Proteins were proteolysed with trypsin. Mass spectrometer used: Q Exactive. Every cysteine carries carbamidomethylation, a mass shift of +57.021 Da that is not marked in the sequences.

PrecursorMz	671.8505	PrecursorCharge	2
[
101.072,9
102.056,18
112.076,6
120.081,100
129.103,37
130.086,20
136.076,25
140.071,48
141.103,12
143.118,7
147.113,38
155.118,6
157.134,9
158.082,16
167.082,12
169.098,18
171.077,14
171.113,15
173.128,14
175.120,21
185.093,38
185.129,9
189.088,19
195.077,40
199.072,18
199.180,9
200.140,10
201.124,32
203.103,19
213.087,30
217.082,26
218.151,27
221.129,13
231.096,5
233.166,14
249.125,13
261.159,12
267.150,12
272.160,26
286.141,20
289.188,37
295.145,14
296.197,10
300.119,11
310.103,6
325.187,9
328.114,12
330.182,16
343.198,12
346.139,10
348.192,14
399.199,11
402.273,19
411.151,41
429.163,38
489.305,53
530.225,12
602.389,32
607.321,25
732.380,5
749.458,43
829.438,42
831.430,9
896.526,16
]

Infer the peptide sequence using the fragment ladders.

Precursor m/z 671.8505, charge 2+, neutral mass 1341.686 Da.

Start at 19.018 (water plus a proton) and follow the y series from the C-terminus:
y1 147.113: +128.095 = K
y2 218.151: +71.038 = A
y3 289.188: +71.037 = A
y4 402.273: +113.085 = L/I
y5 489.305: +87.032 = S
y6 602.389: +113.084 = L/I
y7 749.458: +147.069 = F
y8 896.526: +147.068 = F
Difference between MH+ and the last y ion: 446.17 = an unresolved gap

What the steps support is [446.17 Da]FFLSLAAK; they leave the rest open. Each L may be isoleucine.

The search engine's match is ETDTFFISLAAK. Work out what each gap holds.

446.17: ETDT, 446.165 by calculation
Whole peptide: calculated 1341.682 Da, measured 1341.686.

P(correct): 99%
Fragment matches:
ion	m/z
a1	102.06
F immonium	120.08
y1-H2O	129.10
y1-NH3	130.09
y1	147.11
int LA-CO	157.13
int LA	185.13
int TD-CO	189.09
int TD-H2O	199.07
y2-H2O	200.14
y2-NH3	201.12
a2	203.10
b2-H2O	213.09
int TD	217.08
y2	218.15
int TF-CO	221.13
b2	231.10
int FI-CO	233.17
int TF	249.13
int FI	261.16
int FF-CO	267.15
y3-NH3	272.16
y3	289.19
int FF	295.15
b3-H2O	328.11
int FIS-H2O	330.18
int SLAA	343.20
int FIS	348.19
y4	402.27
b4-H2O	429.16
y5	489.31
y6	602.39
y7	749.46
y8	896.53